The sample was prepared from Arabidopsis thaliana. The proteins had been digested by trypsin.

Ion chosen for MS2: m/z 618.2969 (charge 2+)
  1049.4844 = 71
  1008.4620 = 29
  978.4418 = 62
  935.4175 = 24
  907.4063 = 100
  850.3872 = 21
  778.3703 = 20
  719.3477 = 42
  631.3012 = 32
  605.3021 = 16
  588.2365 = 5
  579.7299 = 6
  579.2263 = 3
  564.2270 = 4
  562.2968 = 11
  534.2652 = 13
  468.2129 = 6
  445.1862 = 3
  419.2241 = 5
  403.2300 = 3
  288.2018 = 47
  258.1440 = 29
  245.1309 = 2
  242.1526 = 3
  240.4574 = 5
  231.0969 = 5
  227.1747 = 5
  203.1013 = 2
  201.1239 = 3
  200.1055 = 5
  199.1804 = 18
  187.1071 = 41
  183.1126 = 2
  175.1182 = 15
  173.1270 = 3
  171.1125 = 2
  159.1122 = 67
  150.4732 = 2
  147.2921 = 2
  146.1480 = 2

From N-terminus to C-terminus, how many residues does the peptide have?
Number of residues: 12.

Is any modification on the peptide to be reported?
No reportable modification.

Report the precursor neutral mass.
It comes to 1234.579 Da, via (m/z − 1.00728) × 2.

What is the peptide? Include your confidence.
SVAAGMNAMDLR, probability 99%

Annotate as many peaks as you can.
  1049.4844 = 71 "y10"
  1008.4620 = 29 "n/a"
  978.4418 = 62 "y9"
  935.4175 = 24 "n/a"
  907.4063 = 100 "y8"
  850.3872 = 21 "y7"
  778.3703 = 20 "n/a"
  719.3477 = 42 "y6"
  631.3012 = 32 "n/a"
  605.3021 = 16 "y5"
  588.2365 = 5 "n/a"
  579.7299 = 6 "n/a"
  579.2263 = 3 "n/a"
  564.2270 = 4 "n/a"
  562.2968 = 11 "n/a"
  534.2652 = 13 "y4"
  468.2129 = 6 "n/a"
  445.1862 = 3 "n/a"
  419.2241 = 5 "n/a"
  403.2300 = 3 "y3"
  288.2018 = 47 "y2"
  258.1440 = 29 "b3"
  245.1309 = 2 "n/a"
  242.1526 = 3 "n/a"
  240.4574 = 5 "n/a"
  231.0969 = 5 "n/a"
  227.1747 = 5 "n/a"
  203.1013 = 2 "n/a"
  201.1239 = 3 "n/a"
  200.1055 = 5 "n/a"
  199.1804 = 18 "n/a"
  187.1071 = 41 "b2"
  183.1126 = 2 "n/a"
  175.1182 = 15 "y1"
  173.1270 = 3 "n/a"
  171.1125 = 2 "internal VA"
  159.1122 = 67 "a2"
  150.4732 = 2 "n/a"
  147.2921 = 2 "n/a"
  146.1480 = 2 "n/a"
Probably mixed in: LLTEFPDGNTK, 2+, precursor 617.82. Ions: 227.1747 (b2); 419.2241 (y4); 631.3012 (y6); 778.3703 (y7); 1008.4620 (y9)